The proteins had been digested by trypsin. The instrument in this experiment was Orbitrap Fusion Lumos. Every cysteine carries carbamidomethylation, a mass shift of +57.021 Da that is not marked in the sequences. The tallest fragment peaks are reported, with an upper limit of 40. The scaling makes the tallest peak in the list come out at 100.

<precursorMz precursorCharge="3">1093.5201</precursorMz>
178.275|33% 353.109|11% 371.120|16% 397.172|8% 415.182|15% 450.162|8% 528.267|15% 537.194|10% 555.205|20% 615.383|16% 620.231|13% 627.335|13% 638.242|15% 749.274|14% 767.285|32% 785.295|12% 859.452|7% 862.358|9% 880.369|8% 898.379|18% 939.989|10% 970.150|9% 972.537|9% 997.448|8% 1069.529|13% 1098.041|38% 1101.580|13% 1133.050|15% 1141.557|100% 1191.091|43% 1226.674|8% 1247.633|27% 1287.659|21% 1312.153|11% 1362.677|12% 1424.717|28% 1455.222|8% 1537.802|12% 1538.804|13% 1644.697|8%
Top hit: (-17.03)-QDGSPSTELVSGGSDNQVIHWEIEDNQLLK
Assignment confidence: 99%
Mods: cyclisation to pyroglutamate on the N-terminus; Calculated monoisotopic mass: 3277.5375 Da; Error: +0.3 ppm; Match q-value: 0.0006; Observed mass: 3277.538 Da; Order not fixed by the main ion series: Q1-S4, P5-S6, G13-D15, N16-V18, E24-D25, N26-K30
Annotation:
* 1141.557 = y20^2
* 1191.091 = y21^2
* 1098.041 = y19^2
* 767.285 = b8-H2O
* 1424.717 = y11
* 1247.633 = y22^2
* 1287.659 = y10
* 555.205 = b6
* 898.379 = b9
* 371.120 = b4
* 615.383 = y5
* 415.182 = internal PSTE
* 1133.050 = y20-NH3^2
* 638.242 = b7-H2O
* 528.267 = internal PSTEL
* 1538.804 = y12 13C
* 1101.580 = y9
* 1069.529 = y18^2
* 627.335 = internal PSTELV
* 1537.802 = y12
* 785.295 = b8
* 1362.677 = y24^2
* 353.109 = b4-H2O
* 1312.153 = y23^2
* 537.194 = b6-H2O
* 939.989 = y15^2
* 972.537 = y8
* 880.369 = b9-H2O
* 997.448 = b10
* 450.162 = b5-H2O
* 859.452 = y7